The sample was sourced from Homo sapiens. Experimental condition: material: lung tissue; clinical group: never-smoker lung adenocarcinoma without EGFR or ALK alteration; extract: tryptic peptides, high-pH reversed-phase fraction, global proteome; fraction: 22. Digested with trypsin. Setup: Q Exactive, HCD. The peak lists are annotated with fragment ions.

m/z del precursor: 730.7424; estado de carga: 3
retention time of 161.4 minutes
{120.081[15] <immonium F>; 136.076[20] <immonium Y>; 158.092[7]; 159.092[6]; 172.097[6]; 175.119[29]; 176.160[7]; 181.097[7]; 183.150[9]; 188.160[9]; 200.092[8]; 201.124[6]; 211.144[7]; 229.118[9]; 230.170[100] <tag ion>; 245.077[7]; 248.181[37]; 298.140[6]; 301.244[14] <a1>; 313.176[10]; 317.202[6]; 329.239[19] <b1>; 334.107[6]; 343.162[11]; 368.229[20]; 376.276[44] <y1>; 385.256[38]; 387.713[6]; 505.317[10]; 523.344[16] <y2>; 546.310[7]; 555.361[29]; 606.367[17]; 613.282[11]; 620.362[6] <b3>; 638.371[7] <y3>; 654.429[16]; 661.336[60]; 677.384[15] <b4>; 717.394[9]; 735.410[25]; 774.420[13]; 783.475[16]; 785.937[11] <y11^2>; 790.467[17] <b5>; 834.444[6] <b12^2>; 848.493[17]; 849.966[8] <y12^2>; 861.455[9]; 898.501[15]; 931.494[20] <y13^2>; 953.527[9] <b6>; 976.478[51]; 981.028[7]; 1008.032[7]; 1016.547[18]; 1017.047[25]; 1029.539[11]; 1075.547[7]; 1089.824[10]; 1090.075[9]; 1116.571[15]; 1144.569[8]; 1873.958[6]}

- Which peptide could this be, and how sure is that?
  [+229.1629]-VYQGLYC[+57.0215]VAIRDFK[+229.1629] [99%]